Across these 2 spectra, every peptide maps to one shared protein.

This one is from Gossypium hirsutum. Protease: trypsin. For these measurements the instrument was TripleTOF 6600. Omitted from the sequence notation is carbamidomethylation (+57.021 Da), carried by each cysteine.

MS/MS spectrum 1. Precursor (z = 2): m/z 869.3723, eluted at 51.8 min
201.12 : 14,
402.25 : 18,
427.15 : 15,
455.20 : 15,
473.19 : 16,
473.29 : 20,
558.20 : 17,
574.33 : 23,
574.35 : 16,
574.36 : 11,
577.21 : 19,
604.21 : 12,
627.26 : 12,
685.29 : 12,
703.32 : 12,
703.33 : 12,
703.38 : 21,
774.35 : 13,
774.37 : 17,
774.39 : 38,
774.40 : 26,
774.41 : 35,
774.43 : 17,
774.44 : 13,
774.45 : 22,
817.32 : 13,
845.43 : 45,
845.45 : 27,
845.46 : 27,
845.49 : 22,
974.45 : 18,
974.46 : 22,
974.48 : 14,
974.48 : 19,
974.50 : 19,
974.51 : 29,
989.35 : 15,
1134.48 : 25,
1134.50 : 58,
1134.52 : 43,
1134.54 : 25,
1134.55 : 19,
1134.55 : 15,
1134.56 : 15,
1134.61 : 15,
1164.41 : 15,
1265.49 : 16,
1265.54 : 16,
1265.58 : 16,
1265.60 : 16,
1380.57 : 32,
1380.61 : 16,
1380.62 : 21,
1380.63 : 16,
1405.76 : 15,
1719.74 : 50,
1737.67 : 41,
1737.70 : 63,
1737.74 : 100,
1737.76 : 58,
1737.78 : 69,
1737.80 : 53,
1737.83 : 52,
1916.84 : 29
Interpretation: (+28.03)-EAEDMCEAAETALNR (prob. 90%)
Peak assignments:
201.12: a2
402.25: y3
473.19: b4
473.29: y4
574.33: y5
703.38: y6
774.41: y7
845.45: y8
974.48: y9
1134.52: y10
1164.41: b10
1265.58: y11
1380.57: y12
1737.74: precursor

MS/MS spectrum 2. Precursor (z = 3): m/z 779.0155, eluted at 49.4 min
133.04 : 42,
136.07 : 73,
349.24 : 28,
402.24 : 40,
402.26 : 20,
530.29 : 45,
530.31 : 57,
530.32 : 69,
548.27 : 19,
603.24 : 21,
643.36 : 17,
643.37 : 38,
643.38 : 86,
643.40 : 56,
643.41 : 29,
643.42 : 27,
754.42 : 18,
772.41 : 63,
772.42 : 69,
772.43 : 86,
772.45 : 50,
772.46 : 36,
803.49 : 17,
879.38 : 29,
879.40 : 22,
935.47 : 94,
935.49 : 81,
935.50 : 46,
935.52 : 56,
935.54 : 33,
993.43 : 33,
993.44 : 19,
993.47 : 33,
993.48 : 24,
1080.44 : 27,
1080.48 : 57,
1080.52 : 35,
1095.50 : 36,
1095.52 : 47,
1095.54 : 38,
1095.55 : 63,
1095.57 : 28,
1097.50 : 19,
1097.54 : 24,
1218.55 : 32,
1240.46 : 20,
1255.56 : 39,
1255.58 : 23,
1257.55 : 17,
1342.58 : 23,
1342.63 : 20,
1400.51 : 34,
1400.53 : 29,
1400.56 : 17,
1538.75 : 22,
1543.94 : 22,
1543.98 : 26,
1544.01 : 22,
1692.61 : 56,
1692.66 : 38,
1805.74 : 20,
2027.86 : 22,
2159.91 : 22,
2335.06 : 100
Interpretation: SGYGTHYLNSCCYELQNLR (prob. 99%)
Peak assignments:
133.04: imm C(cam)
136.07: imm Y
402.24: y3
530.31: y4
548.27: y8^2
643.38: y5
754.42: y6-18
772.43: y6
879.40: b8
935.49: y7
993.44: b9
1080.48: b10
1095.52: y8
1255.56: y9
1342.58: y10
1400.53: b12
1692.66: b14
1805.74: b15

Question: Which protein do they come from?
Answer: 2S albumin seed storage protein (LOC107959765, A0A1U8PKJ6).

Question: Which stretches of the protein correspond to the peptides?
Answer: SGYGTHYLNSCCYELQNLR (67-85), EAEDMCEAAETALNR (112-126).

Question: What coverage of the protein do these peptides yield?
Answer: Covered residues: 34/138 (25%).